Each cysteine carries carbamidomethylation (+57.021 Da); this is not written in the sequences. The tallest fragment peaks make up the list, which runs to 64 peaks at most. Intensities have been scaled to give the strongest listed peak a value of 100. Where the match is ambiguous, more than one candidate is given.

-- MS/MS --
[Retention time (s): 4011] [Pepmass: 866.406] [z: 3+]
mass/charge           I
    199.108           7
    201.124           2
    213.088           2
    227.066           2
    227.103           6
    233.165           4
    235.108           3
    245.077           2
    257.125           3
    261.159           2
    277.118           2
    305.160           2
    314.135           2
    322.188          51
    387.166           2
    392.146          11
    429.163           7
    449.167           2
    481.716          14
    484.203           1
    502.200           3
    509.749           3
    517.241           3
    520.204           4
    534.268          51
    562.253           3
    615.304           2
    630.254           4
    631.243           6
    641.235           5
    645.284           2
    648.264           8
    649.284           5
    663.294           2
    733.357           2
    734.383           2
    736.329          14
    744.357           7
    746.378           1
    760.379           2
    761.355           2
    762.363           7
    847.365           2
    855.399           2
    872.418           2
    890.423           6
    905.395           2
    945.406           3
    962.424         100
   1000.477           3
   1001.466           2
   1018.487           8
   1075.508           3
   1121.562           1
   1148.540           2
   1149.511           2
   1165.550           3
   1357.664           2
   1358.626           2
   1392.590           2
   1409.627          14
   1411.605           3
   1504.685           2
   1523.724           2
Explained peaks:
internal PE-28 199.108
internal TV 201.124
internal DP 213.088
internal DE-18 227.066
internal PE 227.103
a(2) 233.165
internal DE 245.077
internal QQ 257.125
b(2) 261.159
internal FE 277.118
y(2)-17 305.160
internal PES 314.135
y(2) 322.188
internal FED 392.146
internal PESD 429.163
internal FGDE 449.167
y(8)^2+ 481.716
y(4)-17 517.241
internal QFED 520.204
y(4) 534.268
b(5) 562.253
b(6)-18 645.284
b(6) 663.294
y(6) 736.329
b(7)-18 744.357
b(7) 762.363
y(7)-18 847.365
b(8)-18 872.418
b(8) 890.423
y(8)-17 945.406
y(8) 962.424
b(9)-18 1000.477
b(9)-17 1001.466
b(9) 1018.487
y(9) 1075.508
b(10) 1165.550
b(12)-17 1392.590
b(12) 1409.627
Top hit: LFGDETVQQFEDLIPESDPDFR - 99%
Modified residues: none; Chemical formula: C116H169N27O41; Intensity explained: 84%; Bond coverage: 13 of 21; Taxon: Gibberella zeae; Residues the ladder does not order: L1-F2, G3-E5, E11-D12, P15-E16, S17-D18, P19-D20, F21-R22

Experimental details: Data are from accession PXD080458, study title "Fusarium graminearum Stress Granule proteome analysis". Species of origin: Fusarium graminearum. The sample: extract: stress granule-enriched fraction. Protease for the digest: trypsin. Measurements were performed with Q Exactive as the instrument.